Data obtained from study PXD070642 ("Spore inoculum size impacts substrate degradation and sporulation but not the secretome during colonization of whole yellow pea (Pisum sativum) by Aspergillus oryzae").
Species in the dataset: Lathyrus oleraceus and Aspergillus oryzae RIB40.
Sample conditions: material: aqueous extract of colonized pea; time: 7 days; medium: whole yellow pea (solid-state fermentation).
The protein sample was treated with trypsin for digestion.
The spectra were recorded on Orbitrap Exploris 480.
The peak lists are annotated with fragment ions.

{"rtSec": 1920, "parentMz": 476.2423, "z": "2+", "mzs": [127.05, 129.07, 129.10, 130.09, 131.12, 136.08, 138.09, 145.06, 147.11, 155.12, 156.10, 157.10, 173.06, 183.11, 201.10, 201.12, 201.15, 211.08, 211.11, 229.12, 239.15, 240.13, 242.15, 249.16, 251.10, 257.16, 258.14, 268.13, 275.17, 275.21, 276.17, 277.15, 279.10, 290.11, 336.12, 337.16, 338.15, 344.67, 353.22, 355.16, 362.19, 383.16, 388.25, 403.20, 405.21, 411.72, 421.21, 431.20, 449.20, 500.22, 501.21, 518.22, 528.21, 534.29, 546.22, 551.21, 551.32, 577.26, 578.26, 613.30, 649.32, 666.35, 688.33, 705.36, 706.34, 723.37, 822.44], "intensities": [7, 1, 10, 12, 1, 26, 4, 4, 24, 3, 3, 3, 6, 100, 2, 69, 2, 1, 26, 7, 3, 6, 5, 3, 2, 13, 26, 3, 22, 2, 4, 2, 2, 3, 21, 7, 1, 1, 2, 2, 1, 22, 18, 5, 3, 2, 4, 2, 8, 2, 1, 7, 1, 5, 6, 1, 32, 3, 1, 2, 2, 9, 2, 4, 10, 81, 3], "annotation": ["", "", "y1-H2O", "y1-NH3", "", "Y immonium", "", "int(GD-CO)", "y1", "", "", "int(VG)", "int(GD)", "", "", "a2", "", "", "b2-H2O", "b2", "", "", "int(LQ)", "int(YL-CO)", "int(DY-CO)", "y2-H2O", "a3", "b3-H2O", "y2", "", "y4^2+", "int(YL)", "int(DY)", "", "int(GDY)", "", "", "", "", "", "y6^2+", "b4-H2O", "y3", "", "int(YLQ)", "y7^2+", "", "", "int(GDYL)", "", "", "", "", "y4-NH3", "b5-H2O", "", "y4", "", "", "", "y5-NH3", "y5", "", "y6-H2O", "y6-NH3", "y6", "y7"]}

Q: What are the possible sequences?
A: EVGDYLQK
ID confidence: near certain
Other possibilities: none

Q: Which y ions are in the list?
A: y1, y2, y3, y4, y5, y6 and y7.

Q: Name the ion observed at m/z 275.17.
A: The ion y2 gives the peak at m/z 275.17; it corresponds to the last 2 residues (QK), charge 1+.

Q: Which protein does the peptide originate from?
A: Ribonuclease T2 (rntB, P10281, Aspergillus oryzae), residues 152 to 159.